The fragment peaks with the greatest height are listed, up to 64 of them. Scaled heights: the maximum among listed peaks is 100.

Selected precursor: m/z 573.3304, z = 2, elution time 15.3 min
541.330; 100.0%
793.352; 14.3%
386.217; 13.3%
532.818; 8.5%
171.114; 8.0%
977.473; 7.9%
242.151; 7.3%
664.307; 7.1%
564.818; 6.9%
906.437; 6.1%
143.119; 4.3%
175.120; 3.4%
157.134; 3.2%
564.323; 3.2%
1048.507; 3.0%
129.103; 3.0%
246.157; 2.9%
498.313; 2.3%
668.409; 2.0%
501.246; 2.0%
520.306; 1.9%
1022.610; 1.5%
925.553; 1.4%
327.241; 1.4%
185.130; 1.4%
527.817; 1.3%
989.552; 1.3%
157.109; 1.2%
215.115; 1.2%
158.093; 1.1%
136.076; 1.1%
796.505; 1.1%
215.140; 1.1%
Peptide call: RLVGLEM[+15.9949]VGR (90%)
Formula: C48H88N16O14S
Calculated monoisotopic mass: 1144.6387 Da
Error: +6.6 ppm
Share of listed intensity explained: 54%
Bond coverage: 3 of 9
Protein: Aminomethyltransferase (gcvT, A0A8S0WQU4)
Species: Acididesulfobacillus acetoxydans
Precursor neutral mass: 1144.646 Da
Annotation: y(1)-H2O = 157.109; y(1)-NH3 = 158.093; y(1) = 175.120; y(2)-NH3 = 215.115; p-CH4SO++ = 541.330; p-H2O++ = 564.323; p-NH3++ = 564.818; b(6) = 668.409; y(9)-CH4SO = 925.553; y(9) = 989.552
Likely interfering peptide: VAAIEYDPNR, 2+, precursor 574.29. Ions: b(2) = 171.114; b(3) = 242.151; y(3) = 386.217; y(5) = 664.307; y(6) = 793.352; y(7) = 906.437; y(8) = 977.473; y(9) = 1048.507

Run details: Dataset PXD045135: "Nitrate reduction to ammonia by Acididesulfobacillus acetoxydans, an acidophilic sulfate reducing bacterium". The material is from Acididesulfobacillus acetoxydans. Experimental condition: strain: DSM 29876; material: cells; medium: anoxic basal medium with glycerol and yeast extract; time: mid-exponential phase; treatment: sulfate as electron acceptor (20 mM sulfate). Digestion: trypsin. Measured on Orbitrap Exploris 480 (HCD).